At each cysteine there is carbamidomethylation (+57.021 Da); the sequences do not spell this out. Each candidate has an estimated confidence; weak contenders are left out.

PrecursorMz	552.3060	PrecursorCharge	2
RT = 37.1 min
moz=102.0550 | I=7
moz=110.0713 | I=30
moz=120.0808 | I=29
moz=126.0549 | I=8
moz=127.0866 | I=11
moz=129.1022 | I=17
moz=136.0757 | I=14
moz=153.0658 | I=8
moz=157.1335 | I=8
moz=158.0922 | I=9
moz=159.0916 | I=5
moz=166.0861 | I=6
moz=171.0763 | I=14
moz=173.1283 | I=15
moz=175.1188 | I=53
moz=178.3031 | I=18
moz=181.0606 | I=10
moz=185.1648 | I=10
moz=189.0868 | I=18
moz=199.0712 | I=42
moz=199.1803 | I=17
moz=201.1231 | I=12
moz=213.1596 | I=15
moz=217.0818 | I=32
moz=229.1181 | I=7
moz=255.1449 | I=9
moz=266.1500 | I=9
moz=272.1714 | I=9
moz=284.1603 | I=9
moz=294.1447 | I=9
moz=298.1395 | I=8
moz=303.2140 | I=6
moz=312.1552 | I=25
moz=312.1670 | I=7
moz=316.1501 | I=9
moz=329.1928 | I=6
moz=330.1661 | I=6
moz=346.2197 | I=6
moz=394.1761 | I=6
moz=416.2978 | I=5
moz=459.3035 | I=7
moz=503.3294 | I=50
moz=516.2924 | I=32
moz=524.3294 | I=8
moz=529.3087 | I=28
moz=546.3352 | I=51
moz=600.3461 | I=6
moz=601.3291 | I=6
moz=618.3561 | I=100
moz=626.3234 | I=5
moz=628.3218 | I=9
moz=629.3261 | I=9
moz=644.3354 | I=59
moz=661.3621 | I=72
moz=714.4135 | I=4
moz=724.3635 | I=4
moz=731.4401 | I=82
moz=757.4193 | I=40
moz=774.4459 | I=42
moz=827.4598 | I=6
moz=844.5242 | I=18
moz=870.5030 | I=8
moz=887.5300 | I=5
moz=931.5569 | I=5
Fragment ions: {"175.12": "y1", "346.22": "y2", "459.30": "y3", "546.34": "y4", "661.36": "y5", "774.45": "y6", "887.53": "y7", "217.08": "b2", "330.17": "b3", "158.09": "y1-NH3", "329.19": "y2-NH3", "529.31": "y4-NH3", "644.34": "y5-NH3", "757.42": "y6-NH3", "870.50": "y7-NH3", "199.07": "b2-H2O", "312.16": "b3-H2O", "102.06": "a1", "189.09": "a2", "173.13": "internal SI-CO", "201.12": "internal SI", "229.12": "internal ID", "298.14": "internal IDS-H2O", "316.15": "internal IDS"}
Peptide matches:
- ESIIDSLK[+43.0058]R [0.90]
Calculated mass: 1102.5982 Da; Bond coverage: 7 of 8; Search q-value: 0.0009; Precursor neutral mass: 1102.597 Da

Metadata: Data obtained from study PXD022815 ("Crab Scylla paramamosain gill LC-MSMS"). The sample analysed here came from Scylla paramamosain. The peptides result from digestion with trypsin. Instrument: Orbitrap Fusion Lumos (fragmentation by HCD).